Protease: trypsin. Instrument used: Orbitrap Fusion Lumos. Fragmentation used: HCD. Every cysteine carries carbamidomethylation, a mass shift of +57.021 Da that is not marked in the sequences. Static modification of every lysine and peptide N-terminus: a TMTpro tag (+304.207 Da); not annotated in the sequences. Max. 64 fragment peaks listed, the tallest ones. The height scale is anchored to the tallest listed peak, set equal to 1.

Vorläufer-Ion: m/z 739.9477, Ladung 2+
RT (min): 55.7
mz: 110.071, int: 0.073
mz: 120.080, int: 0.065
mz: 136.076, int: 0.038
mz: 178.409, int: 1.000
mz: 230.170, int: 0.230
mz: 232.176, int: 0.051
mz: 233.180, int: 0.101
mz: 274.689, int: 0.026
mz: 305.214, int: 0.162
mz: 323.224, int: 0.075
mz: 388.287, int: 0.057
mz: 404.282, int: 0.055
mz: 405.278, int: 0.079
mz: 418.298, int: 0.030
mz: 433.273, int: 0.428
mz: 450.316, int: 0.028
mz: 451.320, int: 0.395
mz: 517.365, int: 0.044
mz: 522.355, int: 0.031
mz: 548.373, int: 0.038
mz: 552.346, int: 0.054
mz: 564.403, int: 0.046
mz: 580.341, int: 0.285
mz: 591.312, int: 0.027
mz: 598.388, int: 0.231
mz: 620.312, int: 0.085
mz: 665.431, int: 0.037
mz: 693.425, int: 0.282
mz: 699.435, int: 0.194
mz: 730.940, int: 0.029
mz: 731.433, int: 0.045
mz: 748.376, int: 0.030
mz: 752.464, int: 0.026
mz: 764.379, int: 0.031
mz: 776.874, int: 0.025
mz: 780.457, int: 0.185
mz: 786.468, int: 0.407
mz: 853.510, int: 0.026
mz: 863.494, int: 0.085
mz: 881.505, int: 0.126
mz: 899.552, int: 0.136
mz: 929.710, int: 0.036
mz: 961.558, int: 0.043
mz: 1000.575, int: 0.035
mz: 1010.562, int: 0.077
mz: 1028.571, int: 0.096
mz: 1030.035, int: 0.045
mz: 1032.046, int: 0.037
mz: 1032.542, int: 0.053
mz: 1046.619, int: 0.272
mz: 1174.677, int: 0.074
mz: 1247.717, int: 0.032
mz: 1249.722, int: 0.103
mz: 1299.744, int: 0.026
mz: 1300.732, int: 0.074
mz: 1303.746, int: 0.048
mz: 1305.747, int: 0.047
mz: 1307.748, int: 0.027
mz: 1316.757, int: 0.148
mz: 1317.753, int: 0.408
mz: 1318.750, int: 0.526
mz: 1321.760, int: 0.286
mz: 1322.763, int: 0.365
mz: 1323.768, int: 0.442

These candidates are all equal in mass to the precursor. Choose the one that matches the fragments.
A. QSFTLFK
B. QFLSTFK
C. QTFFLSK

QFLSTFK, listed as B. b and y ions matched in the spectrum: 6 for A, 12 for B and 4 for C.

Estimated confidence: 0.99
Assigned peaks: 451.320 is y1, 598.388 is y2, 699.435 is y3, 786.468 is y4, 899.552 is y5, 1046.619 is y6, 433.273 is b1, 580.341 is b2, 693.425 is b3, 780.457 is b4, 881.505 is b5, 1028.571 is b6, 863.494 is b5-H2O, 1010.562 is b6-H2O, 405.278 is a1, 552.346 is a2, 665.431 is a3, 752.464 is a4, 853.510 is a5, 1000.575 is a6, 730.940 is precursor-H2O++, 731.433 is precursor-NH3++, 120.080 is F immonium, 305.214 is tag ion